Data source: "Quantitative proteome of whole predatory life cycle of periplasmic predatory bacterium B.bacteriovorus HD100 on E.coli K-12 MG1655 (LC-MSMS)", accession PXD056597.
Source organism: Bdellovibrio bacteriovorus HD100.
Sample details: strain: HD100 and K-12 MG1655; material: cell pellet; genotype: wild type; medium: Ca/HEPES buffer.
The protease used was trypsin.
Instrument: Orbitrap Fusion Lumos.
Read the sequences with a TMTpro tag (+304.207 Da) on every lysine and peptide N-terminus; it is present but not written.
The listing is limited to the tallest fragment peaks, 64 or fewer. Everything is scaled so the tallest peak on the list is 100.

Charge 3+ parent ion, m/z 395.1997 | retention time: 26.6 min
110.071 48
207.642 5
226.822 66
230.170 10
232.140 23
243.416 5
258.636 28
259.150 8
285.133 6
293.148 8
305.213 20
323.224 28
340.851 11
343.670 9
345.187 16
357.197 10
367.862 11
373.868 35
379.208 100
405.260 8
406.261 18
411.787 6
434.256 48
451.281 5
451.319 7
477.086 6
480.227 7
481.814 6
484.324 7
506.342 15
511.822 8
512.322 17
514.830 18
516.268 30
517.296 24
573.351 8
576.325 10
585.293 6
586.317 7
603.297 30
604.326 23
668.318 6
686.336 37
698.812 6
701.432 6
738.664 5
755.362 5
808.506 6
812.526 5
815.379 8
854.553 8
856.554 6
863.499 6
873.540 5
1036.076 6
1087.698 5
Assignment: EM(+15.99)SHFGR (very strong, 98%)
Modifications: oxidation on M2; Elemental formula: C44[13C]7H79N13[15N]2O15S; Share of listed intensity explained: 55%; Measured neutral mass: 1182.577 Da
Assignments: immonium H (110.071), y2 (232.140), y4++ (258.636), y5-H2O++ (293.148), tag ion (305.213), parent-CH4SO+++ (373.868), y3 (379.208), a1 (406.261), b1 (434.256), y4 (516.268), b2-CH4SO (517.296), y5-H2O (585.293), y5 (603.297), b3-CH4SO (604.326), b3 (668.318), y6-CH4SO (686.336)